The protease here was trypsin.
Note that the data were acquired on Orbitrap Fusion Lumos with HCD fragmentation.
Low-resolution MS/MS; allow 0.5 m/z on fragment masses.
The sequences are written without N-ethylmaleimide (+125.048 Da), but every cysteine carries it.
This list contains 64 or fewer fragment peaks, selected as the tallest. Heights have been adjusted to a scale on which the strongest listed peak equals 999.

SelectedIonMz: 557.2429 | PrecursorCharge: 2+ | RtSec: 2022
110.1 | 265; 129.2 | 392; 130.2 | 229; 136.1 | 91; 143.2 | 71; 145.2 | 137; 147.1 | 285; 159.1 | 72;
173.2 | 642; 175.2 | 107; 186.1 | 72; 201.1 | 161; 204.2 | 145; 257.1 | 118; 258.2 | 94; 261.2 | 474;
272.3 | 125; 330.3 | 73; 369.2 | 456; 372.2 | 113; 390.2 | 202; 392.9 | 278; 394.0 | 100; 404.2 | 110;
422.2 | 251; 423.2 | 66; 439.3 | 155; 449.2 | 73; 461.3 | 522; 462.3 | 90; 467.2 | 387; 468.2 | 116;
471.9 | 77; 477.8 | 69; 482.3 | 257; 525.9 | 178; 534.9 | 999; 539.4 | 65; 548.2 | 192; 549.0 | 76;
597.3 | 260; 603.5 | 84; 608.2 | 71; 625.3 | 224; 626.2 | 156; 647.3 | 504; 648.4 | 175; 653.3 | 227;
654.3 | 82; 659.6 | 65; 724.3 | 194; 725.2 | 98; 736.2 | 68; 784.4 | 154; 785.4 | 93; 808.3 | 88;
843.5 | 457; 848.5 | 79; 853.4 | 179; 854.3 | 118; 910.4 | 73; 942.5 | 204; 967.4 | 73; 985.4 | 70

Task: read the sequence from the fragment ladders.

In neutral form, the 2+ precursor at m/z 557.2429 has a mass of 1112.471 Da.

y ions read from the C-terminal end; the starting point is water plus a proton (19.018):
y1 147.1: +128.1 = K/Q
y2 204.2: +57.1 = G
y3 261.2: +57.0 = G
y4 390.2: +129.0 = E
y5 461.3: +71.1 = A
y6 647.3: +186.0 = W
y7 784.4: +137.1 = H
What remains between the final y ion and the whole peptide (MH+)? 329.1 = possibly C(+125.05) + T

With a proton (1.007) as the starting point, the b ladder from the N-terminus reads:
b2 330.3: +329.3 = possibly C(+125.05) + T
b3 467.2: +136.9 = H
b4 653.3: +186.1 = W
b5 724.3: +71.0 = A
b6 853.4: +129.1 = E
b7 910.4: +57.0 = G
b8 967.4: +57.0 = G
From: last b ion; to: whole peptide (MH+ - H2O); difference: 128.1 = K/Q

That gives [gap 329.3]HWAEGG(K/Q); these steps do not settle the rest.

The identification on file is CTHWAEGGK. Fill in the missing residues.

The gap of 329.3 is C[Nethylmaleimide]T, calculated 329.105.
The whole peptide comes to 1112.471 Da, against 1112.471 measured.

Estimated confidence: confident
Ions assigned: 147.1 y1 | 204.2 y2 | 261.2 y3 | 390.2 y4 | 461.3 y5 | 647.3 y6 | 784.4 y7 | 392.9 y7^2 | 330.3 b2 | 467.2 b3 | 653.3 b4 | 724.3 b5 | 853.4 b6 | 910.4 b7 | 967.4 b8 | 129.2 y1-H2O | 186.1 y2-H2O | 372.2 y4-H2O | 449.2 b3-H2O | 201.1 a1 | 439.3 a3 | 625.3 a4 | 548.2 precursor-H2O^2 | 110.1 imm. H | 159.1 imm. W | 462.3 y5 13C | 468.2 b3 13C | 648.4 y6 13C | 654.3 b4 13C | 725.2 b5 13C | 785.4 y7 13C | 854.3 b6 13C